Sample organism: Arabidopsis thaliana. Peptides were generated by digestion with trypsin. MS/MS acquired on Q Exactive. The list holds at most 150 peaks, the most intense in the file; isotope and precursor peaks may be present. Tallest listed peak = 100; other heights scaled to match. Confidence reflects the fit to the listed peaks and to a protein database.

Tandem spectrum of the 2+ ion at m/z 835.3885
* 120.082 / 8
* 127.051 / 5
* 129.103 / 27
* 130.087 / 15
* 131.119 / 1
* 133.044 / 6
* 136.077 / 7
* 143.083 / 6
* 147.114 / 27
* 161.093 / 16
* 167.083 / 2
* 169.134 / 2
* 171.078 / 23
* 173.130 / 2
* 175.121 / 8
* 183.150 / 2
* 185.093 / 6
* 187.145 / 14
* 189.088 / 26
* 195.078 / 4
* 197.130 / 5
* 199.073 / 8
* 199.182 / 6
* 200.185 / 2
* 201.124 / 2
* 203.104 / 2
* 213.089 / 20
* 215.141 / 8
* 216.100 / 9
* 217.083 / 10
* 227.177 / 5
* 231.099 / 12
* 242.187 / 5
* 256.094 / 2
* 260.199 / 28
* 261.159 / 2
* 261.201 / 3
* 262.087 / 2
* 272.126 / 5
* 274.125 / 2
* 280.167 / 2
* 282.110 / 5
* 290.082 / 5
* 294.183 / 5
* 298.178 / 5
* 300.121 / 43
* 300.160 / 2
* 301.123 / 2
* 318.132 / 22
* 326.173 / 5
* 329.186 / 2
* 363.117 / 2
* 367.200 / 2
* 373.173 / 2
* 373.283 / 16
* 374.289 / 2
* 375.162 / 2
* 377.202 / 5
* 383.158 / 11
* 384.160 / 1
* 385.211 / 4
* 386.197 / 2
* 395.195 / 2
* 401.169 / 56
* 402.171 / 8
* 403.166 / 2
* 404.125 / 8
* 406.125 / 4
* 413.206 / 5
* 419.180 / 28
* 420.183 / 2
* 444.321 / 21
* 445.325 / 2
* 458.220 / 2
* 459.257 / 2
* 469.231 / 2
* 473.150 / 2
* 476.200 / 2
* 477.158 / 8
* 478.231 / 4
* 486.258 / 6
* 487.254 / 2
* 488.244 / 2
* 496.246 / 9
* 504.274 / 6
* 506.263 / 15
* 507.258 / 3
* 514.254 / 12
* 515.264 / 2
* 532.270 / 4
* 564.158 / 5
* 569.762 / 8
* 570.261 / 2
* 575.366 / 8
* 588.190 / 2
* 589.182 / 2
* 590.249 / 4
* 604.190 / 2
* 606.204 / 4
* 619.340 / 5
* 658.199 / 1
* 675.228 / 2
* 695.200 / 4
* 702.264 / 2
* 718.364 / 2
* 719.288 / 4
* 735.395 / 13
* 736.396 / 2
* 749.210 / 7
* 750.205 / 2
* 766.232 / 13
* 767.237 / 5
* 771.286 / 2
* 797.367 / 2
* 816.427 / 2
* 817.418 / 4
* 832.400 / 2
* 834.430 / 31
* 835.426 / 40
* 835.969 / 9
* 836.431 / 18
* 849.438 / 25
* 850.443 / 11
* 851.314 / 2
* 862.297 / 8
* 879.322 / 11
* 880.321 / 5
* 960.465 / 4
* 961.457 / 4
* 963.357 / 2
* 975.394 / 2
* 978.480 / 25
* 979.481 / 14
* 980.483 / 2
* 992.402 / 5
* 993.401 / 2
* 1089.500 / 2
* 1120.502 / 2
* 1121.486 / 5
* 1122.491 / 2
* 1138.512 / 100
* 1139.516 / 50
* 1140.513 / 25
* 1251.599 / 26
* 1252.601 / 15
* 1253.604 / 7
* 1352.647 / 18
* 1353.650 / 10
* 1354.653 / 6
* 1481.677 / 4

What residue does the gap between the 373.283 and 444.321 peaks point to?
Difference 71.038, in line with alanine (A) (residue mass 71.037).

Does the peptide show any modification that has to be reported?
Yes. On the peptide: carbamidomethylation on C6 and carbamidomethylation on C9.

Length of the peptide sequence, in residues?
It has 14 residues.

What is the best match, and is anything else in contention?
TSETIC(+57.02)ENC(+57.02)MAILK [0.99]

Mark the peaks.
147.114 → y1
260.199 → y2
373.283 → y3
444.321 → y4
575.366 → y5
735.395 → y6
849.438 → y7
978.480 → y8
1138.512 → y9
569.762 → y9++
1251.599 → y10
1352.647 → y11
189.088 → b2
318.132 → b3
419.180 → b4
532.270 → b5
129.103 → y1-H2O
130.087 → y1-NH3
242.187 → y2-H2O
718.364 → y6-NH3
960.465 → y8-H2O
961.457 → y8-NH3
1120.502 → y9-H2O
1121.486 → y9-NH3
171.078 → b2-H2O
300.121 → b3-H2O
401.169 → b4-H2O
514.254 → b5-H2O
161.093 → a2
504.274 → a5
187.145 → internal-TI-CO
197.130 → internal-TI-H2O
199.073 → internal-SE-H2O
199.182 → internal-IL-CO
203.104 → internal-ET-CO
213.089 → internal-ET-H2O
215.141 → internal-TI
217.083 → internal-SE
227.177 → internal-IL
231.099 → internal-ET
262.087 → internal-C(+57.02)E-CO
274.125 → internal-IC(+57.02)
290.082 → internal-C(+57.02)E
363.117 → internal-C(+57.02)MA
403.166 → internal-IC(+57.02)E
404.125 → internal-C(+57.02)EN
406.125 → internal-NC(+57.02)M
476.200 → internal-C(+57.02)MAI
564.158 → internal-C(+57.02)ENC(+57.02)
133.044 → Imm-C(cam)
200.185 → internal-IL-CO 13C
261.201 → y2 13C
301.123 → b3-H2O 13C
374.289 → y3 13C
402.171 → b4-H2O 13C
420.183 → b4 13C
445.325 → y4 13C
570.261 → y9++ 13C
736.396 → y6 13C
850.443 → y7 13C
979.481 → y8 13C
980.483 → y8 13C2
1122.491 → y9-NH3 13C
1139.516 → y9 13C
1140.513 → y9 13C2
1252.601 → y10 13C
1253.604 → y10 13C2
1353.650 → y11 13C
1354.653 → y11 13C2

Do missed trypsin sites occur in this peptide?
Missed sites: 0.

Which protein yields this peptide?
Protein EXPORTIN 1A (XPO1, Q9SMV6), residues 150 to 163 (not unique: other genes encoding it, 5).

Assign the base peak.
m/z 1138.512 represents y9, namely the last 9 residues (CENCMAILK), charge 1+.